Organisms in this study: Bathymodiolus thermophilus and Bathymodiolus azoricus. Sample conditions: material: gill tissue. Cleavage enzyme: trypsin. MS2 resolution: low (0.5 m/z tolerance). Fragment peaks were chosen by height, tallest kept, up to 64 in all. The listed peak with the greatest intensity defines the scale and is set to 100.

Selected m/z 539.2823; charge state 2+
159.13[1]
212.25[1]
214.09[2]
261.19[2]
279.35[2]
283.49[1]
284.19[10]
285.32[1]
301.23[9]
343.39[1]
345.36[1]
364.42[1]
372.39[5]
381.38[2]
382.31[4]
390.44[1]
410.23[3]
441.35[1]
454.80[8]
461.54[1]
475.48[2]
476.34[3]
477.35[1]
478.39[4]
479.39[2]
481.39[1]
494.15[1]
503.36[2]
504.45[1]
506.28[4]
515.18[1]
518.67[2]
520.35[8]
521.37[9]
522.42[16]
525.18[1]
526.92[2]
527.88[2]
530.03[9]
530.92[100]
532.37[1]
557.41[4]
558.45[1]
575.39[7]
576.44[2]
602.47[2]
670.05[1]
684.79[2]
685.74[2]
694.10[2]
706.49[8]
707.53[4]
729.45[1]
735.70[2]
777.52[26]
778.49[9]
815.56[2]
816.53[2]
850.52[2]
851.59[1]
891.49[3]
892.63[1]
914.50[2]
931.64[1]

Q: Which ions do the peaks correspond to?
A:
284.19: b2-NH3
301.23: b2
372.39: b3
476.34: y4
477.35: y4 13C
530.03: p-H2O^2
557.41: y5-H2O
575.39: y5
576.44: y5 13C
602.47: b5
706.49: y6
707.53: y6 13C
777.52: y7
778.49: y7 13C
891.49: y8
892.63: y8 13C

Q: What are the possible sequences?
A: WNAMVMVVK
Chance of being right: 99%

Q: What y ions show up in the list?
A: y4, y5, y6, y7 and y8.